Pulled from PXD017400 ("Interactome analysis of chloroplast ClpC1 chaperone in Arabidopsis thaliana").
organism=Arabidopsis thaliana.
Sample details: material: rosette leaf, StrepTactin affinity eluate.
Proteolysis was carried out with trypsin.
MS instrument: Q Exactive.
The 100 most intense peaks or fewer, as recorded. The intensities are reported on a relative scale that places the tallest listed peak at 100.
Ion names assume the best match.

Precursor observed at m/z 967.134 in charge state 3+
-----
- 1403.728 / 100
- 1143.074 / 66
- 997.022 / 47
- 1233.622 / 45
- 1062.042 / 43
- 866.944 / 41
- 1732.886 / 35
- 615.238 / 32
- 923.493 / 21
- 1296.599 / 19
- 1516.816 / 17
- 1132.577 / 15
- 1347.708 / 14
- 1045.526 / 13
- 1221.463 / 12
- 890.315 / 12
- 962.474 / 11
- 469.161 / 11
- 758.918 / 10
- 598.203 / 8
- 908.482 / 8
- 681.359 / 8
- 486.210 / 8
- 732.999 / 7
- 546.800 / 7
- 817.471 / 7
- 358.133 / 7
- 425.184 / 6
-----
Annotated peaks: y(7)+ at 681.359, y(9)+ +NL at 908.482, y(11)+ +SH at 1132.577, y(12)+ +T at 1233.622, y(14)+ +GL at 1403.728, y(15)+ +I at 1516.816, y(15)++ at 758.918, y(17)+ +SE at 1732.886, y(17)++ at 866.944, y(18)++ +L at 923.493, y(19)++ +F at 997.022, y(21)++ +YE at 1143.074, b(6)+ at 615.238, b(5)-NH3+ at 469.161, b(6)-NH3+ at 598.203, b(8)-NH3+ at 890.315, int NNE at 358.133
Possible sequences:
1. (ac)-GSANNEYEFLSEIGLTSHNLGSYVAGK (strong, 90%)
Elemental formula: C127H191N33O45
Share of listed intensity explained: 77%
Bond coverage: 10 of 26
Source protein: Aldehyde dehydrogenase family 7 member B4 (ALDH7B4, Q9SYG7)
Measured neutral mass: 2898.380 Da